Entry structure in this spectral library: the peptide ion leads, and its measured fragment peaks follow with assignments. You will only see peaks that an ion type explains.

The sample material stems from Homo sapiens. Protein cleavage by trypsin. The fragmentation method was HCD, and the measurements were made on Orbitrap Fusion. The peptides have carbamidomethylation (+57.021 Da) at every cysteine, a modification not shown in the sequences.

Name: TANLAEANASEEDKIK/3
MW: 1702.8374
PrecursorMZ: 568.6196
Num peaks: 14
129.101 37 y1-H2O
145.097 100 a2
147.113 25 y1
173.092 52 b2
287.134 37 b3
299.172 20 int ANL
632.350 23 y5
652.825 21 y12++
848.443 45 y7
919.482 37 y8
1033.515 28 y9
1104.557 29 y10
1233.572 23 y11
1304.623 16 y12
P(correct): 99%

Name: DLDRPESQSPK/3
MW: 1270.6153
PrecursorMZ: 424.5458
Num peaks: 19
129.102 34 y1-H2O
130.086 9 y1-NH3
147.113 26 y1
157.097 3 y3-H2O++
201.123 100 a2
226.155 14 y2-H2O
229.118 6 b2
244.166 36 y2
272.136 8 int DR
331.197 16 y3
386.694 7 y7++
464.748 17 y8++
470.237 5 int RPES
498.227 8 int DRPE
513.256 6 y9-H2O++
513.749 8 y9-NH3++
522.260 51 y9++
546.291 5 y5
657.329 6 y6-H2O
P(correct): 99%